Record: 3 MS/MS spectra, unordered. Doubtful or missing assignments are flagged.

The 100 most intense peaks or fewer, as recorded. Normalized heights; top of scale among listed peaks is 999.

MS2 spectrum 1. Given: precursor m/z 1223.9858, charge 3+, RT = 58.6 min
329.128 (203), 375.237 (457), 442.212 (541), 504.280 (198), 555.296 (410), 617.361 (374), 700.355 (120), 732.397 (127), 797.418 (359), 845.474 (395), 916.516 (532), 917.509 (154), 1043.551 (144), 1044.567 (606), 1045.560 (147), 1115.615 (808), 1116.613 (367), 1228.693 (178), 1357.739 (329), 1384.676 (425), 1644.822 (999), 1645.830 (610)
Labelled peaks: 329.13 is internal PC(cam)A; 375.24 is y3; 442.21 is internal PC(cam)AL; 504.28 is y4; 555.30 is internal PC(cam)ALL; 617.36 is y5; 700.36 is b7; 732.40 is y6; 797.42 is b8; 845.47 is y7; 916.52 is y8; 1043.55 is b10; 1044.57 is y9; 1115.62 is y10; 1116.61 is y10 isotope; 1228.69 is y11; 1357.74 is y12; 1644.82 is b17; 1645.83 is b17 isotope
Peptide matches: {"LFPPGSTPFVGATDSAVPC(cam)ALLLELAQALDLELSR isolated at M+1": 0.90}
Modifications: carbamidomethylation on C19; Monoisotopic mass: 3667.9171 Da; Species: Homo sapiens; Observed mass: 3668.936 Da (M+1 peak); Order not fixed by the main ion series: L1-T7, F9-V10, G11-V17, P18-L23, L33-R35

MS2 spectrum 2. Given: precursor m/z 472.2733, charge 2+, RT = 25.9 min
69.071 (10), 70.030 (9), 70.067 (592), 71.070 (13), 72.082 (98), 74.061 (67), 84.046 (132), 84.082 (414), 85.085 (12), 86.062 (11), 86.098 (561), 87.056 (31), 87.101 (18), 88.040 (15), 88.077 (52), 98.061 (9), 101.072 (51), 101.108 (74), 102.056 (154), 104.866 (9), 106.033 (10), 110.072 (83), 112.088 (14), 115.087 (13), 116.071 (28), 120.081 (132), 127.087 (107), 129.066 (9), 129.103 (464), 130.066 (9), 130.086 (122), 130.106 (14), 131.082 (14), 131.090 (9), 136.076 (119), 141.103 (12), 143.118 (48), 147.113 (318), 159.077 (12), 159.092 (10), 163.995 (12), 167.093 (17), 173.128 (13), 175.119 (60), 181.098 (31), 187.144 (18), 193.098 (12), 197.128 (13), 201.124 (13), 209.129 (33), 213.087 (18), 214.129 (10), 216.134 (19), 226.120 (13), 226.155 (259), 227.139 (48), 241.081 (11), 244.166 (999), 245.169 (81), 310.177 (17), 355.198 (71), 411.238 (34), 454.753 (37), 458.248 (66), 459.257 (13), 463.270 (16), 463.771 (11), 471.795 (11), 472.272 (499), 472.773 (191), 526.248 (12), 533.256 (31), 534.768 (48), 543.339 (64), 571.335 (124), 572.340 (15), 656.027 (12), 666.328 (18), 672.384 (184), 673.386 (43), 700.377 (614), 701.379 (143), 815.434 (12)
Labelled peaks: 70.07 is immonium P; 71.07 is immonium P isotope; 84.05 is immonium E-H2O; 84.08 is immonium K-NH3; 85.09 is immonium K-NH3 isotope; 86.10 is immonium L/I; 87.10 is immonium L/I isotope; 101.11 is immonium K; 102.06 is immonium E; 112.09 is immonium R-NH3; 120.08 is immonium F; 129.10 is y1-H2O; 130.09 is y1-NH3; 130.11 is y1-H2O isotope; 131.09 is y1-NH3 isotope; 147.11 is y1; 214.13 is b1; 226.16 is y2-H2O; 227.14 is y2-NH3; 244.17 is y2; 245.17 is y2 isotope; 355.20 is y3-H2O; 458.25 is b3; 463.27 is parent-H2O²⁺; 463.77 is parent-H2O²⁺ isotope; 472.27 is parent²⁺; 472.77 is parent²⁺ isotope; 543.34 is a4; 571.34 is b4; 572.34 is b4 isotope; 672.38 is a5; 673.39 is a5 isotope; 700.38 is b5; 701.38 is b5 isotope
Peptide matches: {"(cam)-RPFLEPK": 0.50}
Observed mass: 942.532 Da

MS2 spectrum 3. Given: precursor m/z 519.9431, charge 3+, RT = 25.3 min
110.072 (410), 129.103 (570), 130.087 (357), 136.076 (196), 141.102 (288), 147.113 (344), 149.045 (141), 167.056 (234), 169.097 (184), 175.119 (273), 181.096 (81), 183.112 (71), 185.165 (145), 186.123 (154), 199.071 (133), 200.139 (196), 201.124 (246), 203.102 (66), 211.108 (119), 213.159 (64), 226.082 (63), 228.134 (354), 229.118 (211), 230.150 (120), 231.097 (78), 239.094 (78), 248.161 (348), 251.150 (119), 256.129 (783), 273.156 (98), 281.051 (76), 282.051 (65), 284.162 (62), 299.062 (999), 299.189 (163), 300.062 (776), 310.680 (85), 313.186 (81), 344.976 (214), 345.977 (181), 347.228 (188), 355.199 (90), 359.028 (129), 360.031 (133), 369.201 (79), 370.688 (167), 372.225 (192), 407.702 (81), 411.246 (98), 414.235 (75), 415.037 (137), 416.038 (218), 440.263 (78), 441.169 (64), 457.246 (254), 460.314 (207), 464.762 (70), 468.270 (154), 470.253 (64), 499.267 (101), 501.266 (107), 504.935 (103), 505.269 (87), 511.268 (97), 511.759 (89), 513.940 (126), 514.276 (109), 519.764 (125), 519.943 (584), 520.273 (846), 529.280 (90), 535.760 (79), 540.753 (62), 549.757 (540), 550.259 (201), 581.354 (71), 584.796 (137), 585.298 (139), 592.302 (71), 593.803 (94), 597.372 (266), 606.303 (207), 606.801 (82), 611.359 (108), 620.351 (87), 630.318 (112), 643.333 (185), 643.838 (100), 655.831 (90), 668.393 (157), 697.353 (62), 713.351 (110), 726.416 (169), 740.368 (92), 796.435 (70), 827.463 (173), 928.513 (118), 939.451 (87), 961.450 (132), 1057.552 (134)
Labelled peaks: 110.07 is immonium H; 129.10 is y1-H2O; 130.09 is y1-NH3; 147.11 is y1; 183.11 is internal VT-H2O; 185.17 is internal LV-CO; 201.12 is internal VT; 203.10 is internal TT; 211.11 is internal VE-H2O; 213.16 is internal LV; 229.12 is internal VE; 230.15 is y2-H2O; 231.10 is internal ET; 248.16 is y2; 251.15 is internal HL; 256.13 is b2-NH3; 273.16 is b2; 299.19 is y5²⁺; 347.23 is y3; 355.20 is b3-NH3; 372.23 is b3; 407.70 is b7-H2O²⁺; 414.24 is y7²⁺; 460.31 is y4; 464.76 is y8²⁺; 501.27 is b4; 513.94 is parent-H2O³⁺; 514.28 is parent-H2O³⁺ isotope; 519.94 is parent³⁺; 520.27 is parent³⁺ isotope; 529.28 is y9²⁺; 540.75 is b9-H2O²⁺; 549.76 is b9²⁺; 550.26 is b9²⁺ isotope; 584.80 is y10-H2O²⁺; 585.30 is y10-H2O²⁺ isotope; 593.80 is y10²⁺; 597.37 is y5; 606.30 is b10²⁺; 606.80 is b10²⁺ isotope; 630.32 is b5; 643.33 is y11²⁺; 643.84 is y11²⁺ isotope; 655.83 is b11²⁺; 697.35 is b12-H2O²⁺; 713.35 is b6-H2O; 726.42 is y6; 827.46 is y7; 928.51 is y8; 961.45 is b8; 1057.55 is y9
Peptide matches: {"(cam)-SKVEETTEHLVTK": 0.45, "SK(cam)VEETTEHLVTK": 0.30}
The fragments leave the site open.
Observed mass: 1556.807 Da

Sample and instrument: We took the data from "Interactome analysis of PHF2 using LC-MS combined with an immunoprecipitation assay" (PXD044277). This one is from Homo sapiens. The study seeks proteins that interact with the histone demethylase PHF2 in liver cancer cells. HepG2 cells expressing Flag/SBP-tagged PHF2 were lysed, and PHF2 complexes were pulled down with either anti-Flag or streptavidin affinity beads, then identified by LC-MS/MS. Sample conditions: strain: HepG2; material: cells; genotype: overexpression of Flag/SBP-tagged PHF2; extract: anti-Flag affinity pull-down; treatment: bait: Flag/SBP-PHF2. Peptides were produced with trypsin as the protease. Instrument and fragmentation method: Q Exactive, HCD.